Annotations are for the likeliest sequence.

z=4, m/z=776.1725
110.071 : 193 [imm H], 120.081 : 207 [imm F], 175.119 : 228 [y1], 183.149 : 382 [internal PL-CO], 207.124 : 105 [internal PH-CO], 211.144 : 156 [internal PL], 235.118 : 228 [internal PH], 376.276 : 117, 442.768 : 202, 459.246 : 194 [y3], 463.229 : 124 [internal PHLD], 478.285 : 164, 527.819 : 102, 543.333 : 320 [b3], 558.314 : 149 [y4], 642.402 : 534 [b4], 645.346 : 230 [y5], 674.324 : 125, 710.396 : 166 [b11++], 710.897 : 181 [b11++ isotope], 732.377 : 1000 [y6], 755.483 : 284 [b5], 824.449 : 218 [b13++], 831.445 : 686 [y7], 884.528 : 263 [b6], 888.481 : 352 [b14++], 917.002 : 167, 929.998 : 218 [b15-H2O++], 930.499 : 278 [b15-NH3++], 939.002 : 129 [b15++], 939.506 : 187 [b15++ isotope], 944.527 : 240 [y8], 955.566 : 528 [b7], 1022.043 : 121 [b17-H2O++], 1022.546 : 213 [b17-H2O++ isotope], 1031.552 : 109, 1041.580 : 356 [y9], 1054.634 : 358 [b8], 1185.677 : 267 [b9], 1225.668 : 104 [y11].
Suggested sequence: [+229.1629]-LAEVLEAVMPHLDQTPSPLVSSVFHR, confident
Chemical formula: C137[13C]4H226N35[15N]O40S
Theoretical neutral mass: 3100.6582 Da
Mass error: +0.9 ppm
Explained intensity: 90%
Cleavages seen: 19 of 25
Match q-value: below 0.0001

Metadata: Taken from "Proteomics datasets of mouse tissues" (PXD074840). organism=Mus musculus. Recorded for this sample: strain: C57BL/6N; sex: male and female mixed in TMT set. Digest: trypsin. The mass spectrometer used was Orbitrap Exploris 240, with HCD as the fragmentation method.